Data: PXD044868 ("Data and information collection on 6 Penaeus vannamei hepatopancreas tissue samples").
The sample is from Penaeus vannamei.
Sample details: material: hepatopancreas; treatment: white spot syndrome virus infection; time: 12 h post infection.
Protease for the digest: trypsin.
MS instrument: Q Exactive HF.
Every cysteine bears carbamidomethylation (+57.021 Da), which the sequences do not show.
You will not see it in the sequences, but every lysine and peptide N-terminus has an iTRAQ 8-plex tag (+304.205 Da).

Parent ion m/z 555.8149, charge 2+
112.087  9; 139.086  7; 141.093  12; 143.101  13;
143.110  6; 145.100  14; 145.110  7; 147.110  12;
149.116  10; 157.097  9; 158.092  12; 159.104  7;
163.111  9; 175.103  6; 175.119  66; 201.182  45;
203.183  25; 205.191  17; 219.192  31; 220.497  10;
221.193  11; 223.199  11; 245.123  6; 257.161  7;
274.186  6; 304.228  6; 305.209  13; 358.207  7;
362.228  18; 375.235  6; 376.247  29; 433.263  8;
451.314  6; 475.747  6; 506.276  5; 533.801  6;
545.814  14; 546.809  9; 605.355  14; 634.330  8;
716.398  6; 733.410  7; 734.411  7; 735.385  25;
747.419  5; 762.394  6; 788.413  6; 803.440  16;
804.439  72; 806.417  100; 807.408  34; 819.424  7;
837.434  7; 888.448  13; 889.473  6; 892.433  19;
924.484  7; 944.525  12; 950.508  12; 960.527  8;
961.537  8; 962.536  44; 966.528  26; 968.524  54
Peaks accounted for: 175.12 -> y1 +R | 274.19 -> y2 +V | 375.24 -> y3 +T | 506.28 -> y4 +M | 634.33 -> y5 +Q | 735.39 -> y6 +T | 376.25 -> b1 +A | 605.36 -> b3 +TQ | 837.43 -> b5 +MT | 158.09 -> y1-NH3 | 257.16 -> y2-NH3 | 358.21 -> y3-NH3 | 819.42 -> b5-H2O | 546.81 -> precursor-H2O^2 | 112.09 -> immonium R-NH3
ID: ATQMTVR, 0.99
Modifications: only the fixed ones | Error: -1.6 ppm | Bond coverage: 6 of 6 | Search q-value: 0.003 | Source protein: Pyruvate dehydrogenase E1 component subunit beta (C7M84_014580, A0A3R7PI62) | Protein positions: 20-26 | Specificity: one end was not made by the enzyme